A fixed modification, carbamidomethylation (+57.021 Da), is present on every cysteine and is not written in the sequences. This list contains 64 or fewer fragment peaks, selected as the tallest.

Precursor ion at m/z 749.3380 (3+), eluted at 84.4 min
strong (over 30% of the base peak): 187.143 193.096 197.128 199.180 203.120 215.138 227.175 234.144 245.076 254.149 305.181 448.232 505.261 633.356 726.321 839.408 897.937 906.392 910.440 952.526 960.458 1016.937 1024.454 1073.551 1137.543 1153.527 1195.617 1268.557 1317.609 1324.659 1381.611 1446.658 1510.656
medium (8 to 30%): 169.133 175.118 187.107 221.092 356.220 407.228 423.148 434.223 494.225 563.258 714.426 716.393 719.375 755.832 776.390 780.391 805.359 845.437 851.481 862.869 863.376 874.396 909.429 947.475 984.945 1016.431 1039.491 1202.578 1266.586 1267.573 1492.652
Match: LTGYSDVEDELDEM[Oxidation]KAEASK (confidence 99%)
Modified residues: oxidation on M14
Formula: C93H148N22O40S
Monoisotopic mass: 2244.9944 Da
Matched intensity: 48%
Bonds covered: 16 of 19
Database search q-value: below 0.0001
Protein match: Major facilitator superfamily (MFS) profile domain-containing protein (MEDL_19721, A0A8S3REW9)
Protein's organism: Mytilus edulis
Neutral mass: 2244.992 Da
Stretches of unproven order: L1-T2, G3-Y4, S19-K20
Ion assignments:
* 187.14 = a2
* 197.13 = b2-H2O
* 215.14 = b2
* 234.14 = y2
* 254.15 = b3-H2O
* 305.18 = y3
* 423.15 = internal GYSD
* 434.22 = y4
* 505.26 = y5
* 633.36 = y6
* 716.39 = y7-CH4SO
* 755.83 = y13^2+
* 780.39 = y7
* 805.36 = y14^2+
* 845.44 = y8-CH4SO
* 862.87 = y15^2+
* 863.38 = y15^2+ iso1
* 874.40 = y16-CH4SO^2+
* 906.39 = y16^2+
* 909.43 = y8
* 960.46 = y9-CH4SO
* 1016.43 = y18^2+
* 1016.94 = y18^2+ iso1
* 1024.45 = y9
* 1137.54 = y10
* 1202.58 = y11-CH4SO
* 1266.59 = y11
* 1317.61 = y12-CH4SO
* 1381.61 = y12
* 1446.66 = y13-CH4SO
* 1492.65 = y13-H2O
* 1510.66 = y13
Probably co-isolated: ILEVNGANIENETHQQVIAR (3+, m/z 750.06): y1 175.12, b2 227.18, b3 356.22, y6 714.43, y7 851.48, y8 952.53, y10 1195.62, y11 1324.66

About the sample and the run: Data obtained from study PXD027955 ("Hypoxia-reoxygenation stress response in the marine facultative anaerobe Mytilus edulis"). The specimen is from Mytilus edulis. Recorded for this sample: material: digestive gland mitochondria; extract: phosphoprotein enrichment; treatment: normoxic control. The protease used was trypsin. Data were collected on Q Exactive.